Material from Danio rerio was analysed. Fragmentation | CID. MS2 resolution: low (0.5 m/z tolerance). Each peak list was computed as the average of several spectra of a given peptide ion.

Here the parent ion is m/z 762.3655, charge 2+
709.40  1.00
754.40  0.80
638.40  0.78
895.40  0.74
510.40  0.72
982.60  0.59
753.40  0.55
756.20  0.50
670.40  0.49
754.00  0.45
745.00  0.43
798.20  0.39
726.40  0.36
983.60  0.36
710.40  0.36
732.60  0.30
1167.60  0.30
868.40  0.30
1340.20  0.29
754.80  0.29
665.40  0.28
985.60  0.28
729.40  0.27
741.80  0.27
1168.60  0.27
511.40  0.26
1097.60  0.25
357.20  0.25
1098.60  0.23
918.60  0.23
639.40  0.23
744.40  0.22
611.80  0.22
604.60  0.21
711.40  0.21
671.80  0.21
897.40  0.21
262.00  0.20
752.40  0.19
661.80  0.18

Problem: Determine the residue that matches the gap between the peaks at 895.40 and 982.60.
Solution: The gap comes to 87.20. The residue that fits is serine (S), residue mass 87.03.

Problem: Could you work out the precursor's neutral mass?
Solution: 1522.716 Da = 2 × (m/z − 1.00728).

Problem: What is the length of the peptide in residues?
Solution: Peptide length = 14 residues.

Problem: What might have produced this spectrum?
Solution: LAGDGQSWAQTFSR 0.99

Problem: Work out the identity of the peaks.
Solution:
357.20: b4
510.40: y4
511.40: y4 isotope
638.40: y5
639.40: y5 isotope
670.40: y12^2
709.40: y6
710.40: y6 isotope
753.40: precursor-18^2
868.40: b9-18
895.40: y7
982.60: y8
983.60: y8 isotope
1097.60: b11-18
1167.60: y10
1168.60: y10 isotope

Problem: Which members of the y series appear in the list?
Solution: y4, y5, y6, y7, y8, y10 and y12.

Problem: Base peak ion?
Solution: Ion: y6. m/z: 709.40. Corresponds to the last 6 residues (AQTFSR), charge 1+.

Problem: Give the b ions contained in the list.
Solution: b4.

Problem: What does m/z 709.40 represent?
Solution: m/z 709.40 corresponds to y6, i.e. the last 6 residues (AQTFSR), charge 1+.